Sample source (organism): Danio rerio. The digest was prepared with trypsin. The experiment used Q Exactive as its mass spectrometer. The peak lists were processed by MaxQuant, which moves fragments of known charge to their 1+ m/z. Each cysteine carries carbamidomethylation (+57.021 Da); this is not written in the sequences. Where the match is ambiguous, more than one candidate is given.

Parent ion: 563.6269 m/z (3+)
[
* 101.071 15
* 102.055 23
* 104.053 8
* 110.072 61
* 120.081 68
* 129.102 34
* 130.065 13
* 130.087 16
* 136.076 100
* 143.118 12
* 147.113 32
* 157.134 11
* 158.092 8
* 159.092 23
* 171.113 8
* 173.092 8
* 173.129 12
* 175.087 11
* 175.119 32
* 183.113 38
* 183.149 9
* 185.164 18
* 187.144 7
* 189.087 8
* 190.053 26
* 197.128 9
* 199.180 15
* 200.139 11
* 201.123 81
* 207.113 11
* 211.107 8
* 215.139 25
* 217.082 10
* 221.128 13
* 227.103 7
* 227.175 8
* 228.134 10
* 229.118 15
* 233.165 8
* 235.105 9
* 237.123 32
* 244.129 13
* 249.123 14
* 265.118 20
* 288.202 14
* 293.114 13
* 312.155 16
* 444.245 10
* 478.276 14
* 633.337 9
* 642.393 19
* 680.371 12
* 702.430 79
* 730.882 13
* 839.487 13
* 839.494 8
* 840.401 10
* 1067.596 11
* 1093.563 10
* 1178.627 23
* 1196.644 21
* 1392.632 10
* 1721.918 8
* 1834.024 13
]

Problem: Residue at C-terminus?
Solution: Arginine, i.e. R.

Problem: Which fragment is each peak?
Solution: y1 +R = 175.12, y2 +I = 288.20, y6 = 702.43, y7 +H = 839.49, y9 +LD = 1067.60, y10 +E = 1196.64, y12²⁺ +TY = 730.88, b2 +EV = 229.12, y1-NH3 = 158.09, y10-H2O = 1178.63, b2-H2O = 211.11, b3-H2O = 312.16, a1 = 102.06, a2 = 201.12, LI-CO internal = 199.18, LI internal = 227.18, TY-CO internal = 237.12, TY internal = 265.12, YE internal = 293.11, Imm-H = 110.07, Imm-F = 120.08, Imm-Y = 136.08

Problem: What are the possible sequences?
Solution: EVTYELDHPGFLIR
Estimated confidence: confident, 99%

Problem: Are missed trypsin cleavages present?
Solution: No site was missed.

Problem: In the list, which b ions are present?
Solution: b2.

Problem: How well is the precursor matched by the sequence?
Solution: Error in ppm: +1.1 (calculated m/z 563.6263).

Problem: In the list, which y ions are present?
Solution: y1, y2, y6, y7, y9, y10 and y12.